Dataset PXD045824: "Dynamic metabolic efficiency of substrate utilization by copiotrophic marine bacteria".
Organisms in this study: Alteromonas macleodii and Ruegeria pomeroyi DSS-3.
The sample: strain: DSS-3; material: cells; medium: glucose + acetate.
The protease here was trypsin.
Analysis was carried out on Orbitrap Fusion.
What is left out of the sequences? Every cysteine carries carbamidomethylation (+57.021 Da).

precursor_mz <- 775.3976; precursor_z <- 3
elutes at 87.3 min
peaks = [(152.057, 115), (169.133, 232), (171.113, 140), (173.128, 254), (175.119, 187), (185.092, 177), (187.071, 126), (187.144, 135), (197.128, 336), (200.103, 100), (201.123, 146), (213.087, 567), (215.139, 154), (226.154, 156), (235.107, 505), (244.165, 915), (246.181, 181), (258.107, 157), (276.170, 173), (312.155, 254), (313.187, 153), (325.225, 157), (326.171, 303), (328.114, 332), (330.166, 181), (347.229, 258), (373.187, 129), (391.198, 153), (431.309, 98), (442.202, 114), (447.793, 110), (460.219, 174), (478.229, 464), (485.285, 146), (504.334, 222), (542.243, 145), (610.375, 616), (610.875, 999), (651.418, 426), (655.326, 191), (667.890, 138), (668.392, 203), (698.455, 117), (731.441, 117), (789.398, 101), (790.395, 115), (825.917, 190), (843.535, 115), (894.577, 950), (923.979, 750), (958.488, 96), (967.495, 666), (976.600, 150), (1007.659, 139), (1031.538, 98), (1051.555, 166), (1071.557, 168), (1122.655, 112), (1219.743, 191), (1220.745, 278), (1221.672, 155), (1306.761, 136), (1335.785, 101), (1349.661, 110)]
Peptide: DFKSPVAAFEDRETPSTVTVK
How sure: high, 90%
Elemental formula: C103H162N26O35 | Share of listed intensity explained: 26% | Cleavages seen: 7 of 20 | Protein's organism: Ruegeria pomeroyi | Precursor neutral mass: 2323.171 Da
Ion assignments: y17++ at 923.979, y18++ at 967.495, a2 at 235.107, b4 at 478.229, y3 at 347.229, y15++ at 825.917, y2 at 246.181, b4-H2O at 460.219, y4-NH3++ at 215.139, int. KSP at 313.187, b3 at 391.198, b3-H2O at 373.187, y14++ at 790.395, y19++ at 1031.538, y18-H2O++ at 958.488
Further peaks fit a co-eluting peptide: LTDPDLPVKVNLPK [z=2] - y2 at 244.165, b3 at 330.166, b5 at 542.243, b6 at 655.326, y6 at 698.455, y8 at 894.577, y9 at 1007.659, y11 at 1219.743